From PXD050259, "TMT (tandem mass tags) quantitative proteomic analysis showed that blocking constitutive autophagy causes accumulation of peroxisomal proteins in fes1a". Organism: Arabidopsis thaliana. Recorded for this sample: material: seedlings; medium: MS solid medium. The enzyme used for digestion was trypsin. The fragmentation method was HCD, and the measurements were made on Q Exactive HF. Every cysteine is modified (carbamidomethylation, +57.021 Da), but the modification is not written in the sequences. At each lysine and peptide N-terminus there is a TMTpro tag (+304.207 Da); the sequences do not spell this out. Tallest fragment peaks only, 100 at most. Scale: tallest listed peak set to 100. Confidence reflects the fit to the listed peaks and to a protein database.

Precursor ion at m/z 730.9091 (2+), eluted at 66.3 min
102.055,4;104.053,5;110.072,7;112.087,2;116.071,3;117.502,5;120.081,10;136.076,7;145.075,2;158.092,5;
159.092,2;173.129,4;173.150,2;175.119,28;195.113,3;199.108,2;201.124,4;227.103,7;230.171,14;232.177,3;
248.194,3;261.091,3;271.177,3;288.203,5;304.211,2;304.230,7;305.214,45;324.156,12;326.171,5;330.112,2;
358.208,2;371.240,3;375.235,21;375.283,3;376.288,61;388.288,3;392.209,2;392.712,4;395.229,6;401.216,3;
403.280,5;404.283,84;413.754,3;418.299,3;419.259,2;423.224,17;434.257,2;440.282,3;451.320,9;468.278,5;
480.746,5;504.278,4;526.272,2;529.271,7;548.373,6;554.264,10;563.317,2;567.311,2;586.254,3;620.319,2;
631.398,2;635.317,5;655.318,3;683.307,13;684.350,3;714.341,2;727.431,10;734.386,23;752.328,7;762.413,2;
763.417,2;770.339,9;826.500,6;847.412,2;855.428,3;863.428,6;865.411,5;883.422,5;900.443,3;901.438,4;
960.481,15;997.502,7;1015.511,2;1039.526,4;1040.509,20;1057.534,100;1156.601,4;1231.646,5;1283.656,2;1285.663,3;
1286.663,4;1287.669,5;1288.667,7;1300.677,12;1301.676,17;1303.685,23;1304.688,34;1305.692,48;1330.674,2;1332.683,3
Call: VPPEVMESIR (99%)
Modified residues: only the fixed ones | Formula: C58[13C]7H110N14[15N]2O19S | Precursor error: +0.5 ppm | Intensity explained: 60% | Bond coverage: 9 of 9 | Observed mass: 1459.804 Da
Peak annotations: E immonium = 102.055 | M immonium = 104.053 | R-17 immonium = 112.087 | y1-17 = 158.092 | SI-28 internal = 173.129 | y1 = 175.119 | PP internal = 195.113 | PE-28 internal = 199.108 | SI internal = 201.124 | PE internal = 227.103 | ME internal = 261.091 | y2-17 = 271.177 | y2 = 288.203 | whole tag = 305.214 | PPE internal = 324.156 | PEV internal = 326.171 | y3-17 = 358.208 | y3 = 375.235 | a1 = 376.288 | b1 = 404.283 | PPEV internal = 423.224 | y8^2 = 480.746 | y4 = 504.278 | y9^2 = 529.271 | PPEVM internal = 554.264 | PEVME internal = 586.254 | y5 = 635.317 | PPEVME internal = 683.307 | b4 = 727.431 | y6 = 734.386 | b5 = 826.500 | y7 = 863.428 | y8 = 960.481 | y9-18 = 1039.526 | y9-17 = 1040.509 | y9 = 1057.534